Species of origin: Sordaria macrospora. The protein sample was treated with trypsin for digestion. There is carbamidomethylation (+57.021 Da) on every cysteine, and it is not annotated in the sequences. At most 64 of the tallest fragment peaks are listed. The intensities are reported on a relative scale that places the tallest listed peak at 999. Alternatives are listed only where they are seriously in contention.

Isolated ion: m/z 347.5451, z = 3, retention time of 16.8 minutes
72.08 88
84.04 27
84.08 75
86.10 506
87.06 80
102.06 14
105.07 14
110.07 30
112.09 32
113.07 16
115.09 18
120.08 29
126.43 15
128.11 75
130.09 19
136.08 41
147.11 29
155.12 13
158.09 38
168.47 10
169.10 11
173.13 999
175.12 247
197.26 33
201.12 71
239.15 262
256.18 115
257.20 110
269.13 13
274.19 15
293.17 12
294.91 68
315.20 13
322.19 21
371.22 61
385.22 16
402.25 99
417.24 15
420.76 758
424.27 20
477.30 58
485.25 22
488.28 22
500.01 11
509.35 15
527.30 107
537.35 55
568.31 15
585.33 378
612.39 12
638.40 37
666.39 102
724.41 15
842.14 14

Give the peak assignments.
175.12 = y1 +R, 417.24 = y3 +LE, 488.28 = y4 +A, 585.33 = y5 +P, 293.17 = y5(2+), 371.22 = y6(2+) +R, 420.76 = y7(2+) +V, 477.30 = y8(2+) +I, 201.12 = b2 +SI, 158.09 = y1-NH3, 568.31 = y5-NH3, 724.41 = y6-NH3, 173.13 = a2, 169.10 = int(PA), 256.18 = int(VR), 424.27 = int(VRPA), 72.08 = immonium V, 84.04 = immonium E-H2O, 86.10 = immonium L/I, 102.06 = immonium E, 112.09 = immonium R-NH3

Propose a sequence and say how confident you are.
* SIVRPALER | near certain

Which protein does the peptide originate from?
CMP/dCMP-type deaminase domain-containing protein (SMACR_06827, A0A8S8ZKZ7), residues 515 to 523.

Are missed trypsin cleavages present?
No missed sites.

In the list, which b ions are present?
b2.

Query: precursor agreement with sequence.
The calculated m/z comes out at 347.5452, for an error of -0.3 ppm.